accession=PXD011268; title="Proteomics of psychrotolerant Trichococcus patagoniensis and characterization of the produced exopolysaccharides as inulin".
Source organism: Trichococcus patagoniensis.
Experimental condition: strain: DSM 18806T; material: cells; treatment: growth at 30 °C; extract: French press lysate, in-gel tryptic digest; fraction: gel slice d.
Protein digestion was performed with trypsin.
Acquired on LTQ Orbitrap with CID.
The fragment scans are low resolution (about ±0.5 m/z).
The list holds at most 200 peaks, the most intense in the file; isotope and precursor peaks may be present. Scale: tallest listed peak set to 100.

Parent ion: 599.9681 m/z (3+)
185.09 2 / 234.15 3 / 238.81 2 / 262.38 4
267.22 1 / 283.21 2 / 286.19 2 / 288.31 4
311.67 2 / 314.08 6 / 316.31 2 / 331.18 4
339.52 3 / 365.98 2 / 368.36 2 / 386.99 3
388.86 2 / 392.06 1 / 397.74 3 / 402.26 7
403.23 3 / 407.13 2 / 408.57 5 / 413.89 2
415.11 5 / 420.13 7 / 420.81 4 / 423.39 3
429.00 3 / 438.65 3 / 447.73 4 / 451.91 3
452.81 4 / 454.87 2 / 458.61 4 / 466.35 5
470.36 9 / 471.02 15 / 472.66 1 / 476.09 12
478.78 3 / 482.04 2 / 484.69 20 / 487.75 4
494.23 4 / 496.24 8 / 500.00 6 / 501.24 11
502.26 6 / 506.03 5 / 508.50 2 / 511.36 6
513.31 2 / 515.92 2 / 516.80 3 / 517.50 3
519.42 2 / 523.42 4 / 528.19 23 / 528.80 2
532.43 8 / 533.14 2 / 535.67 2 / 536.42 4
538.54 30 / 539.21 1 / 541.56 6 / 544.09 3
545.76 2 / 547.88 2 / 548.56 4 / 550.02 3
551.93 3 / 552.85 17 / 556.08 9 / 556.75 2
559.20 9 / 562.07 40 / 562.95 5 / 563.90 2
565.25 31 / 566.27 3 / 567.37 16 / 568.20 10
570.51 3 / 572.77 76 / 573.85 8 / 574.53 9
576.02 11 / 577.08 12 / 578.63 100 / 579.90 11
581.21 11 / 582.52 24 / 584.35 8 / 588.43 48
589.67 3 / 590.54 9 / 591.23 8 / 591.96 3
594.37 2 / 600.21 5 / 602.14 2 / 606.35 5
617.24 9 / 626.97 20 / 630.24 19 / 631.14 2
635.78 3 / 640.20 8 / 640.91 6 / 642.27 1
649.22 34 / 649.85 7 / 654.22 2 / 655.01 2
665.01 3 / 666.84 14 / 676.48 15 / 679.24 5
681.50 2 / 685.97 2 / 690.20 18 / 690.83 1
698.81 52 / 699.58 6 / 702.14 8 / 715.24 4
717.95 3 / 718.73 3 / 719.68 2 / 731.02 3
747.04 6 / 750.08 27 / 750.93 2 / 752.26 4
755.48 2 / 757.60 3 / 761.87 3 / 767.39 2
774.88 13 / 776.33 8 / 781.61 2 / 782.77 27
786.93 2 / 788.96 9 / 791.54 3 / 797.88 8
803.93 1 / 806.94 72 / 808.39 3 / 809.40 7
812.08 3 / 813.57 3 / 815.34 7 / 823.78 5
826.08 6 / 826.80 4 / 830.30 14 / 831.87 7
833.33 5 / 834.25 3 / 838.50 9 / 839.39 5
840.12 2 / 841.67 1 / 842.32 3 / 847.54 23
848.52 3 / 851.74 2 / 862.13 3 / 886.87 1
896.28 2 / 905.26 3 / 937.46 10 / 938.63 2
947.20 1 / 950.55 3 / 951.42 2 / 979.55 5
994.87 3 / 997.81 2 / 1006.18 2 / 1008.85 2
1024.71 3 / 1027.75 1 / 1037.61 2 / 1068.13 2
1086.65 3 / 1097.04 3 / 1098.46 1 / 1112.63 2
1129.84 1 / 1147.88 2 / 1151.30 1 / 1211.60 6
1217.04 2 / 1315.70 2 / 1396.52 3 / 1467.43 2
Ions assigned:
mz,ion
234.15,y2 +SK
402.26,y4 +PA
501.24,y5 +V
630.24,y6 +E
830.30,y8 +SL
626.97,y11++ +RHE
676.48,y12++ +V
750.08,y13++ +M(ox)
806.94,y14++ +N
538.54,y14+++
562.07,y15+++ +A
702.14,b6
484.69,b8++ +HE
649.22,b11++ +SLE
698.81,b12++ +V
782.77,b14++ +PA
576.02,b10-H2O++
528.19,b9++ or b5-H2O
631.14,y6 M+1
Match: NANM(ox)VRHESLEVPASK (very strong)
Modifications: oxidation on M4
Mass error: -0.8 ppm
Explained intensity: 29%
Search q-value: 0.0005
Taxon: Trichococcus patagoniensis
Order not fixed by the main ion series: H7-E8, S9-L10, P13-A14, S15-K16